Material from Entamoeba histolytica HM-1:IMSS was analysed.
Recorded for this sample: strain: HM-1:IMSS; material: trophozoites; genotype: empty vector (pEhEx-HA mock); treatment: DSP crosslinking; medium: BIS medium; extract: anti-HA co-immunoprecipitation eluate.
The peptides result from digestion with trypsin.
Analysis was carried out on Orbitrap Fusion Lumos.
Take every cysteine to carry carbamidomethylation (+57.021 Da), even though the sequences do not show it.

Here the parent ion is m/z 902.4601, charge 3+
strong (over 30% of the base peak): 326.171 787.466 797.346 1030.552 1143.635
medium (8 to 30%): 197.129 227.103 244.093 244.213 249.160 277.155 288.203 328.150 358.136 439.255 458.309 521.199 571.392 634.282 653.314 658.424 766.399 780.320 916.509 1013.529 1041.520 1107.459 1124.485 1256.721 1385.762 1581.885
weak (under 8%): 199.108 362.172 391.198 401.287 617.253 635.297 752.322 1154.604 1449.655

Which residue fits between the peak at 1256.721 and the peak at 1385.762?
The separation is 129.041, consistent with glutamate (E) at residue mass 129.043.

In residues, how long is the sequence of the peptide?
The peptide is 23 residues long.

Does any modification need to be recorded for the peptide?
No modifications to list.

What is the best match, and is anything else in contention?
- YINENYPETPVELINEESLGILR, probability 99%

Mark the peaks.
1030.552,y9
1143.635,y10
797.346,b6
787.466,y7
326.171,PVE internal
249.160,a2
658.424,y6
458.309,y4
916.509,y8
653.314,PETPVE internal
1256.721,y11
328.150,PET internal
1385.762,y12
1013.529,y9-17
244.093,NE internal
1124.485,b9
197.129,PV internal
288.203,y2
780.320,b6-17
439.255,PVEL internal
571.392,y5
634.282,b5
1581.885,y14
227.103,PE internal
277.155,b2
358.136,NEN internal
521.199,NENY internal
1107.459,b9-17
1449.655,b12
199.108,TP internal
401.287,y3
617.253,b5-17
391.198,b3

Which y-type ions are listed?
y2, y3, y4, y5, y6, y7, y8, y9, y10, y11, y12 and y14.

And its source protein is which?
Toxin resistance protein, putative (EHI_012570, C4LTP3), residues 24 to 46.